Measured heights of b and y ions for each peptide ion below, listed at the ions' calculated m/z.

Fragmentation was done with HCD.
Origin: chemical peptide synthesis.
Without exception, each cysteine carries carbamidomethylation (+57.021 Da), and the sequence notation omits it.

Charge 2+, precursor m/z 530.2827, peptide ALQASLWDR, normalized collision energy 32
productMz:175.119 int:240 id:y1
productMz:185.128 int:290 id:b2
productMz:290.146 int:140 id:y2
productMz:295.158 int:20 id:y4^2
productMz:313.187 int:210 id:b3
productMz:384.224 int:40 id:b4
productMz:438.222 int:20 id:y7^2
productMz:476.225 int:410 id:y3
productMz:589.309 int:190 id:y4
productMz:676.341 int:619 id:y5
productMz:747.378 int:999 id:y6
productMz:875.437 int:629 id:y7

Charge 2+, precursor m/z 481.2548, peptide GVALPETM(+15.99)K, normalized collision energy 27
productMz:147.113 int:20 id:y1
productMz:157.097 int:270 id:b2
productMz:228.134 int:669 id:b3
productMz:294.148 int:20 id:y2
productMz:311.149 int:240 id:y5^2
productMz:341.218 int:60 id:b4
productMz:367.691 int:40 id:y6^2
productMz:395.196 int:70 id:y3
productMz:524.238 int:20 id:y4
productMz:621.291 int:999 id:y5
productMz:734.375 int:130 id:y6
productMz:805.412 int:250 id:y7

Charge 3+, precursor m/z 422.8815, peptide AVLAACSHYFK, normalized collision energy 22
productMz:147.113 int:30 id:y1
productMz:171.113 int:240 id:b2
productMz:284.197 int:30 id:b3
productMz:294.181 int:30 id:y2
productMz:421.187 int:50 id:y6^2
productMz:456.705 int:260 id:y7^2
productMz:492.224 int:450 id:y8^2
productMz:548.766 int:999 id:y9^2
productMz:594.303 int:20 id:y4
productMz:598.300 int:30 id:y10^2
productMz:681.336 int:60 id:y5
productMz:841.366 int:80 id:y6
productMz:912.403 int:160 id:y7
productMz:983.440 int:50 id:y8